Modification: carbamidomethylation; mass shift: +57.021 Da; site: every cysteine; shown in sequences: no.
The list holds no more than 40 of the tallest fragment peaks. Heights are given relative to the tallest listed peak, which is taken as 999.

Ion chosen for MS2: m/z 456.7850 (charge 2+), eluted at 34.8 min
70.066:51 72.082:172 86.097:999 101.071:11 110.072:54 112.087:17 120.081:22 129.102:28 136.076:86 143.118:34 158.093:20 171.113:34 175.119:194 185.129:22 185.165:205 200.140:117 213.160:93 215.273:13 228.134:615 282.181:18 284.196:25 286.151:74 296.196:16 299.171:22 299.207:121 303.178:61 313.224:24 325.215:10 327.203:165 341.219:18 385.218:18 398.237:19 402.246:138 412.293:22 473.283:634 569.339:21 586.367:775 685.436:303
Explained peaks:
175.119,y1+ +R
303.178,y2+ +Q
402.246,y3+ +V
473.283,y4+ +A
586.367,y5+ +I
685.436,y6+ +V
228.134,b3+ +GGI
327.203,b4+ +V
158.093,y1-NH3+
286.151,y2-NH3+
385.218,y3-NH3+
569.339,y5-NH3+
200.140,a3+
299.207,a4+
143.118,int GI-CO
171.113,int GI
185.129,int IA
185.165,int IV-CO
213.160,int IV
284.196,int VIA
299.171,int AVQ
72.082,Imm-V
86.097,Imm-L/I
101.071,Imm-Q
112.087,Imm-R-NH3
First choice: GGIVIAVQR
Conf.: firm
Competing matches: none in contention
Mods: none
Formula: C40H73N13O11
Calculated mass: 911.5553 Da
Error: +0.2 ppm
Source protein: Signal recognition particle receptor FtsY (ftsY, Q0RDN9)
Organism: Frankia alni
Measured neutral mass: 911.555 Da

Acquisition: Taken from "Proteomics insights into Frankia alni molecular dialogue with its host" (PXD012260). This sample is of Frankia alni ACN14a origin. Protein digestion was performed with trypsin. Recorded on Q Exactive.